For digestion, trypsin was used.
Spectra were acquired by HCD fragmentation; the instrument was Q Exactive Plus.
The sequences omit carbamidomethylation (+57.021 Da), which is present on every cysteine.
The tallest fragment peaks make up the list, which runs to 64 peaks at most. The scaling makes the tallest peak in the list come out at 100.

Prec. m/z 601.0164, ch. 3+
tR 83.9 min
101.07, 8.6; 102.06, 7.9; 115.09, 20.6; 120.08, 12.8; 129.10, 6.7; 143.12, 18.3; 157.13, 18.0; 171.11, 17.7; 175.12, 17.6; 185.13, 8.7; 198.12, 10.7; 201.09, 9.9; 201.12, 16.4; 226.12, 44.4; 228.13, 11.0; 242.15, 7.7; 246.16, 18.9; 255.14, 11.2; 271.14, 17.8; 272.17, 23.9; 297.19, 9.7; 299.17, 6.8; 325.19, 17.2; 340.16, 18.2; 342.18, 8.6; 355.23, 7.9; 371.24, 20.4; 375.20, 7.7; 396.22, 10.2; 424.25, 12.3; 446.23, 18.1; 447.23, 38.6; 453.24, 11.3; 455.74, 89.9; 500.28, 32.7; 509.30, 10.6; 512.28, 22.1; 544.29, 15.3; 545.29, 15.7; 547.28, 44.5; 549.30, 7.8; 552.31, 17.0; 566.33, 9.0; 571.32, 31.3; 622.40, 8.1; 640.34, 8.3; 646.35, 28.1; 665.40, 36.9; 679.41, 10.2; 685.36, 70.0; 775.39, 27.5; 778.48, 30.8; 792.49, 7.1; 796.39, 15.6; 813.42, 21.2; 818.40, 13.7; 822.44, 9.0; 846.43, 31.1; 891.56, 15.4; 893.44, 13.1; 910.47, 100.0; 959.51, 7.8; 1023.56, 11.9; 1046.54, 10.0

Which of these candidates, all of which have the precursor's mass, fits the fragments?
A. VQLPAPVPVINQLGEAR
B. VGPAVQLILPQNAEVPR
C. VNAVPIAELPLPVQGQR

VGPAVQLILPQNAEVPR, listed as B.

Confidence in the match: 0.99
Assignments: y1+ 175.12; y2+ 272.17; y3+ 371.24; y4+ 500.28; y5+ 571.32; y6+ 685.36; y7+ 813.42; y8+ 910.47; y8++ 455.74; y9+ 1023.56; y9++ 512.28; b4+ 325.19; b5+ 424.25; b6+ 552.31; b7+ 665.40; b8+ 778.48; b9+ 891.56; y2-NH3+ 255.14; y7-NH3+ 796.39; y8-NH3+ 893.44; y8-NH3++ 447.23; a2+ 129.10; a4+ 297.19; int PQ-CO 198.12; int AE 201.09; int PQ 226.12; int QL 242.15; int PQN 340.16; int QLI 355.23; int LPQN 453.24; int PAVQL 509.30; imm. Q 101.07; imm. E 102.06
Likely interfering peptide: VAGAAAAAGLSLAEVTAEAR, 3+, precursor 600.33. Ions: b2+ 171.11; b3+ 228.13; y2+ 246.16; b4+ 299.17; y3+ 375.20; y4+ 446.23; y5+ 547.28; b9+ 640.34; y6+ 646.35; y7+ 775.39; y8+ 846.43; y9+ 959.51; y10+ 1046.54